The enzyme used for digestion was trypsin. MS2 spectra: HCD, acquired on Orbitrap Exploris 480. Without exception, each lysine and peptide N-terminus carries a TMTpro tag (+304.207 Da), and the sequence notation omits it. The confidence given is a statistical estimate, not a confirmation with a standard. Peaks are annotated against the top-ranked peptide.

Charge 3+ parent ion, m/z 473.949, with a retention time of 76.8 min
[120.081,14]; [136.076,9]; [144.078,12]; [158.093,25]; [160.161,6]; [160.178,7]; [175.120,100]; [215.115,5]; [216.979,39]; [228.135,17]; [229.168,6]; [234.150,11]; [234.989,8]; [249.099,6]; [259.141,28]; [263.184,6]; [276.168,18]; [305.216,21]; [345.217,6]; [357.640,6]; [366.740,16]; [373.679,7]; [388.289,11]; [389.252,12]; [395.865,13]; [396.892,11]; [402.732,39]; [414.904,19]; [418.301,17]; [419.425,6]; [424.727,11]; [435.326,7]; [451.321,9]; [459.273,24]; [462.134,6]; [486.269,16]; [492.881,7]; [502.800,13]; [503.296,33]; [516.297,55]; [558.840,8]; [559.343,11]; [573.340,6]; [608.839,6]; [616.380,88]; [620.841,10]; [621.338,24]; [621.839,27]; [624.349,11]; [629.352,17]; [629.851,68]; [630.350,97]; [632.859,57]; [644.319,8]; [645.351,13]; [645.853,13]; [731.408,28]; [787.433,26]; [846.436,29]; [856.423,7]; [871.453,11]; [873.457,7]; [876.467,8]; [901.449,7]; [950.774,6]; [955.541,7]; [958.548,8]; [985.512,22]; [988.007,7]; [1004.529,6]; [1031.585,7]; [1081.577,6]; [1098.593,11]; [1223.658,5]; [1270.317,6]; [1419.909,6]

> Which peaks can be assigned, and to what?
| m/z | ion |
|---|---|
| 175.12 | y1 |
| 276.17 | y2 |
| 389.25 | y3 |
| 503.30 | y4 |
| 616.38 | y5 |
| 731.41 | y6 |
| 846.44 | y7 |
| 418.30 | b1 |
| 345.22 | b3^2+ |
| 402.73 | b4^2+ |
| 459.27 | b5^2+ |
| 1031.59 | b6 |
| 516.30 | b6^2+ |
| 158.09 | y1-NH3 |
| 259.14 | y2-NH3 |
| 486.27 | y4-NH3 |
| 985.51 | y8-NH3 |
| 787.43 | b4-NH3 |
| 228.14 | internal LN |
| 305.22 | cleaved tag |

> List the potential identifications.
1) LRDDLNITR | 99%

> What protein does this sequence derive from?
Activated CDC42 kinase 1 (Tnk2, O54967), residues 26 to 34.

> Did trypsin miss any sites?
Missed cleavage count: 1; located after R2.

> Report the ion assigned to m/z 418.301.
At m/z 418.301: b1, corresponding to the first residue (L), charge 1+.

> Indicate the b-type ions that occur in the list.
b1, b3, b4, b5 and b6.